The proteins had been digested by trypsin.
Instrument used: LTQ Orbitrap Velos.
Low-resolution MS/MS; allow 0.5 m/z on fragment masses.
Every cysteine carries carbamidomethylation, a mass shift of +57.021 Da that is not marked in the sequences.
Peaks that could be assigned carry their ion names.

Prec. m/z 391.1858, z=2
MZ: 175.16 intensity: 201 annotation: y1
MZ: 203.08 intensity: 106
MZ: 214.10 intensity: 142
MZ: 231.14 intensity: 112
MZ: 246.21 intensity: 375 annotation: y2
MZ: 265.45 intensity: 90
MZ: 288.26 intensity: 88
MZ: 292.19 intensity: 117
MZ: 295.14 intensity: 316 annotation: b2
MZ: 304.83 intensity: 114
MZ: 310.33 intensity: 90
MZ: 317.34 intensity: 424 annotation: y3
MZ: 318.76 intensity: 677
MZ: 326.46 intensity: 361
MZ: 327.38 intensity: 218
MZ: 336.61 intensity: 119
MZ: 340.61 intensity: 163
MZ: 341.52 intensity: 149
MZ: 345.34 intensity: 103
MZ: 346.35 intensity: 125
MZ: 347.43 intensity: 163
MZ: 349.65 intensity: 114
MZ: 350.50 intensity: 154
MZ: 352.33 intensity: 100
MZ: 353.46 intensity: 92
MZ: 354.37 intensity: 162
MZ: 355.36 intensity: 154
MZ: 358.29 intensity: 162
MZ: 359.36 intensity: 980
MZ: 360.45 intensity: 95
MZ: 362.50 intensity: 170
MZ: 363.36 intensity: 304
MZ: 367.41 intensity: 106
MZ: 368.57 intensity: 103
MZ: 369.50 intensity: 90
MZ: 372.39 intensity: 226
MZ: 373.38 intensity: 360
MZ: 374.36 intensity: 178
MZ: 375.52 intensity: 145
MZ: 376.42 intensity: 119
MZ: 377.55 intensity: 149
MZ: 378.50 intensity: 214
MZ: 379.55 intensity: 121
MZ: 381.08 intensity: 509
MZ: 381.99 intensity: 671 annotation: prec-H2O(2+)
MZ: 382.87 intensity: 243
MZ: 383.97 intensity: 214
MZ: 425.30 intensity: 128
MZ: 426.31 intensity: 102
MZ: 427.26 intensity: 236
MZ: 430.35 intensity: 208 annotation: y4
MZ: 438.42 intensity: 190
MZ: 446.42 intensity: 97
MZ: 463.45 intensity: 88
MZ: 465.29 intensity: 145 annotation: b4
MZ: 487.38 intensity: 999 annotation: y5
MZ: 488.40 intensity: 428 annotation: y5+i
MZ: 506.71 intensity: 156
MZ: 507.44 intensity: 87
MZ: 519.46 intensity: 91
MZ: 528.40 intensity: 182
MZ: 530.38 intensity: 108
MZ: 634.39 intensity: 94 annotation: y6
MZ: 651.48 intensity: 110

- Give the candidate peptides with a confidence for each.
  M[+15.9949]M[+15.9949]GLAAR
Chance of being right: 99%

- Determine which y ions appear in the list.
  y1, y2, y3, y4, y5 and y6.

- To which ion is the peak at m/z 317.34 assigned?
  It is y3 at m/z 317.34: the last 3 residues (AAR), charge 1+.

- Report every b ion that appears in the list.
  b2 and b4.